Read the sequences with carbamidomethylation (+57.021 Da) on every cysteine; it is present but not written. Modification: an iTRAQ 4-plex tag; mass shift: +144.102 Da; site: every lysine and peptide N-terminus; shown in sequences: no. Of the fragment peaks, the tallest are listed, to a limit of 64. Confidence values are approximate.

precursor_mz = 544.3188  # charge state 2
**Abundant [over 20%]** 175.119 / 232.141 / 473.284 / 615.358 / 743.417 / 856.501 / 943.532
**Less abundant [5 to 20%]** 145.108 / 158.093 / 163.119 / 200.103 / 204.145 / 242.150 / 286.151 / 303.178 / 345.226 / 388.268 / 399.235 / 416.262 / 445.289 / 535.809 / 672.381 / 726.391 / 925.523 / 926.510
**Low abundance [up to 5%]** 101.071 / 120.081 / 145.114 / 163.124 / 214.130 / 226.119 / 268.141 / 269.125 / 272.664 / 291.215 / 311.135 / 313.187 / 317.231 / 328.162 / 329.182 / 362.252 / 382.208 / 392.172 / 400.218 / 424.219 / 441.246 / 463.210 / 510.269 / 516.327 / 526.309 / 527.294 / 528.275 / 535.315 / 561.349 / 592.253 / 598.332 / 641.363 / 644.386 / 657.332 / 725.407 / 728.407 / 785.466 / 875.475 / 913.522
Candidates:
1) SLQAQLQR (99%)
Mods: only the fixed ones
Formula: C43[13C]3H82N15[15N]O14
Bond coverage: 7 of 7
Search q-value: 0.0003
Source protein: Phosphatidylinositol-3-phosphatase SAC1 (Sacm1l, Q9EP69)
Residues: 407-414
Taxon: Mus musculus
Precursor neutral mass: 1086.623 Da
Fragment ions:
- 101.071: imm Q
- 145.108: tag ion
- 158.093: y1-NH3
- 175.119: y1
- 200.103: internal-QA
- 204.145: a1
- 232.141: b1
- 242.150: internal-LQ
- 272.664: y4^2
- 286.151: y2-NH3
- 303.178: y2
- 313.187: internal-LQA
- 317.231: a2
- 328.162: internal-QAQ
- 345.226: b2
- 399.235: y3-NH3
- 416.262: y3
- 441.246: internal-LQAQ
- 445.289: a3
- 473.284: b3
- 526.309: b4-H2O
- 527.294: b4-NH3
- 535.315: precursor-H2O^2
- 535.809: precursor-NH3^2
- 598.332: y5-NH3
- 615.358: y5
- 644.386: a5
- 672.381: b5
- 726.391: y6-NH3
- 743.417: y6
- 785.466: b6
- 856.501: y7
- 913.522: b7

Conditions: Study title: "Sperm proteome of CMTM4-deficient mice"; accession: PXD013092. The analysed material came from Mus musculus. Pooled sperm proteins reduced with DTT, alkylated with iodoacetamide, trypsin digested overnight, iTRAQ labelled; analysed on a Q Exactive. Sample details: material: sperm; itraq mix: Cmtm4 knockout and wild type. The digestion used trypsin. Acquisition was done on Q Exactive.